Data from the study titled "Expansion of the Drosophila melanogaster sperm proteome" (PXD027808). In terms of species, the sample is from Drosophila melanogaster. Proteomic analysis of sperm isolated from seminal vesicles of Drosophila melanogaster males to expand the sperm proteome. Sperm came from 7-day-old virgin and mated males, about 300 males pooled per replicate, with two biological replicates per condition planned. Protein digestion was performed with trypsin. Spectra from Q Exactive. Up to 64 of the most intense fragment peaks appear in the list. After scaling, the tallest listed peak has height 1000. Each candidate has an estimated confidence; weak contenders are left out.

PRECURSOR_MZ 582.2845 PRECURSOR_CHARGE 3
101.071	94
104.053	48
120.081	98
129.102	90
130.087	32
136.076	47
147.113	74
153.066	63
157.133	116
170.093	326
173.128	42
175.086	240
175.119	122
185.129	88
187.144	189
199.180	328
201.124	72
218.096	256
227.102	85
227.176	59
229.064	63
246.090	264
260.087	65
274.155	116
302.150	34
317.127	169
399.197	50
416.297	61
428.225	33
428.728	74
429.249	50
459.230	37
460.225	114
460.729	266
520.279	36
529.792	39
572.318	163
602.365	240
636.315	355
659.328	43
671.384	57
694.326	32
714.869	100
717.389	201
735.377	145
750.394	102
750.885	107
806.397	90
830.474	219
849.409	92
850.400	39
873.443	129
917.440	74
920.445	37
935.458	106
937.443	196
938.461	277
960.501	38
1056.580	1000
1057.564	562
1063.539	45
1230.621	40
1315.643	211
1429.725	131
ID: NMALSGDPELDGEIRK (prob. 0.90)
Mods: none
Chemical formula: C72H121N21O27S
Calculated mass: 1743.8461 Da
Precursor mass error: -8.3 ppm
Matched intensity: 37%
Backbone bonds with an ion: 9 of 15
Protein match: AT28824p (Pgm2a, Q86NU8)
Residues: 33-48
Precursor neutral mass: 1743.832 Da
Order not shown by the fragments: N1-M2, S5-D7, P8-E9, G12-E13, I14-R15
Ions assigned: 104.05 Imm-M, 129.10 y1-H2O, 130.09 y1-NH3, 147.11 y1, 218.10 a2, 229.06 b2-NH3, 246.09 b2, 260.09 SGD internal, 317.13 b3, 416.30 y3, 520.28 y9-NH3++, 602.37 y5, 714.87 y13++, 717.39 y6, 750.39 y14++, 830.47 y7, 1056.58 y9, 1315.64 y12